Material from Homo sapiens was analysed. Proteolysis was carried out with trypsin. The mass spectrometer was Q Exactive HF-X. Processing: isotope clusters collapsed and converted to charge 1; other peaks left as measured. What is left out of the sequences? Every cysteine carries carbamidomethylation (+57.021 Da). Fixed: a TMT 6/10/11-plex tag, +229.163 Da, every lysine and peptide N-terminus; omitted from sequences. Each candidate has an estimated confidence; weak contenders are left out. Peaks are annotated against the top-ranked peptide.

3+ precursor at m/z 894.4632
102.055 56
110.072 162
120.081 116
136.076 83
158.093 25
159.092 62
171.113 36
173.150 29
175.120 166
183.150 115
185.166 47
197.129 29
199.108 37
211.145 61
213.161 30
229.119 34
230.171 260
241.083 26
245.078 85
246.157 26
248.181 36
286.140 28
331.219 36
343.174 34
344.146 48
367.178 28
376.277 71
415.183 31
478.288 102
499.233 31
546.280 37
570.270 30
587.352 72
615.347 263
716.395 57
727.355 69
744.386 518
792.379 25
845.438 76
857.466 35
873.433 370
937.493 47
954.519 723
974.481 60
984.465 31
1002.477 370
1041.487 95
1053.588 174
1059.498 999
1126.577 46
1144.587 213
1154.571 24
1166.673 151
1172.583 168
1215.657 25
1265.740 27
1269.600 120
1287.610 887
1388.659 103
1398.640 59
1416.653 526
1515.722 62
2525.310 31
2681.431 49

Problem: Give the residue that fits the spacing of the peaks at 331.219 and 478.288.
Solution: Between the peaks lies a gap of 147.069, matching phenylalanine (F), for which the residue mass is 147.068.

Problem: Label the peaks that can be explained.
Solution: 175.120 y1 +R; 246.157 y2 +A; 546.280 y4 +WN; 857.466 y7 +LPT; 954.519 y8 +P; 1053.588 y9 +V; 1166.673 y10 +I; 1265.740 y11 +V; 331.219 b1 +T; 478.288 b2 +F; 615.347 b3 +H; 744.386 b4 +E; 873.433 b5 +E; 1002.477 b6 +E; 1059.498 b7 +G; 1172.583 b8 +I; 1287.610 b9 +D; 1416.653 b10 +E; 1515.722 b11 +V; 158.093 y1-NH3; 343.174 y3-NH3; 727.355 y6-NH3; 937.493 y8-NH3; 984.465 b6-H2O; 1041.487 b7-H2O; 1154.571 b8-H2O; 1269.600 b9-H2O; 1398.640 b10-H2O; 587.352 a3; 716.395 a4; 845.438 a5; 974.481 a6; 1144.587 a8; 1388.659 a10; 171.113 internal GI; 183.150 internal PL-CO; 185.166 internal VI-CO; 197.129 internal VP; 199.108 internal PT; 211.145 internal PL; 213.161 internal VI; 229.119 internal ID; 245.078 internal DE; 286.140 internal GID; 344.146 internal DEV; 415.183 internal EGID; 499.233 internal PTWN; 570.270 internal PTWNA; 102.055 imm(E); 110.072 imm(H); 120.081 imm(F); 159.092 imm(W); 230.171 cleaved tag

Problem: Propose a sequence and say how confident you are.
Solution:
  TFHEEEGIDEVIVPLPTWNAR	confident